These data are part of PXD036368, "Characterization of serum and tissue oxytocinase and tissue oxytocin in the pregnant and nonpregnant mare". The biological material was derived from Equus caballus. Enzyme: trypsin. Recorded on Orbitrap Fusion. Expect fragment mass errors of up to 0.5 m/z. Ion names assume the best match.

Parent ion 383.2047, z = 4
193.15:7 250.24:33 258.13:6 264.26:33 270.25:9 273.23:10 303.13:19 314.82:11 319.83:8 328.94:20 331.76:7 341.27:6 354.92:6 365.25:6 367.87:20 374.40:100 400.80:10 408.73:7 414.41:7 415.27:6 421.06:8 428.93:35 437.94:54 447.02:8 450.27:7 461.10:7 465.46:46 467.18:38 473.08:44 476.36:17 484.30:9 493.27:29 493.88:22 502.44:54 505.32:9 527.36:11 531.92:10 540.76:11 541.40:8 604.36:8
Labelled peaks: 303.13 -> y2+ +QR, 450.27 -> y3+ +F, 437.94 -> y7++, 502.44 -> y8++ +E, 421.06 -> y10+++ +AW, 473.08 -> y11+++ +R, 270.25 -> b2+ +IR, 341.27 -> b3+ +A, 527.36 -> b4+ +W, 264.26 -> b4++, 328.94 -> b5++ +E, 447.02 -> b7++ +VH, 540.76 -> b9++ +TS, 531.92 -> b9-H2O++
Interpretation: IRAWEVHTSFQR, 0.99
Mods: none
Mass error: -0.1 ppm
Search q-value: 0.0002
Precursor neutral mass: 1528.790 Da
Residues whose order the peaks leave open: V6-H7, T8-S9, Q11-R12